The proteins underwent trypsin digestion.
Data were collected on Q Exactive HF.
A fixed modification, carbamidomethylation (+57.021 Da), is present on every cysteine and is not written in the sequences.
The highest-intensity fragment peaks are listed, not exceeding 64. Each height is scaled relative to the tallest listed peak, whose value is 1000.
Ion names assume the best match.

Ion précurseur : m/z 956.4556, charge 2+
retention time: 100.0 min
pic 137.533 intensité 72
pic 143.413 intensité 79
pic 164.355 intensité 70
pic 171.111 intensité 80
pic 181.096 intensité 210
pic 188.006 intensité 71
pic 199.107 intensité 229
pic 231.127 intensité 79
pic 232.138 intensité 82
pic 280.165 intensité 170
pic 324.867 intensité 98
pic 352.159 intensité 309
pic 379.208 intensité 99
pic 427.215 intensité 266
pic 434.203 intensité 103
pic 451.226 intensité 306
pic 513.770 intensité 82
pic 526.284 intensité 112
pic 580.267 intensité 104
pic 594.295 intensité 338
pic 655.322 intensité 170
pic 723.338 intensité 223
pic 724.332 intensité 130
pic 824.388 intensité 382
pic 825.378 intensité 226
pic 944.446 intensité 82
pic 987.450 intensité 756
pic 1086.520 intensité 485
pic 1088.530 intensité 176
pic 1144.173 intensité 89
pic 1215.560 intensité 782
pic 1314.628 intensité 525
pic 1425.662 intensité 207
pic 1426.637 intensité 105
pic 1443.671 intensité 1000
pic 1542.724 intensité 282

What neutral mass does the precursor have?
Evaluating 2 × (m/z − 1.00728) gives 1910.897 Da.

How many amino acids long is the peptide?
Its length is 18 residues.

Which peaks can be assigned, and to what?
ion	m/z
y(2) +GR	232.138
y(3) +F	379.208
y(6) +SGA	594.295
y(7) +E	723.338
y(8) +T	824.388
y(9) +Y	987.450
y(10) +V	1086.520
y(11) +E	1215.560
y(12) +V	1314.628
y(13) +E	1443.671
y(14) +V	1542.724
b(10)	1088.530
y(13)-18	1425.662
y(13)-17	1426.637
b(4)-18	352.159
b(5)-18	451.226
b(6)-18	580.267
PT-28 internal	171.111
PT-18 internal	181.096
PT internal	199.107
PTVE internal	427.215
PTVEV internal	526.284

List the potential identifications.
GNPTVEVEVYTESGAFGR [99%]

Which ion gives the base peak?
For m/z 1443.671, the assignment is y(13): the last 13 residues (EVEVYTESGAFGR), charge 1+.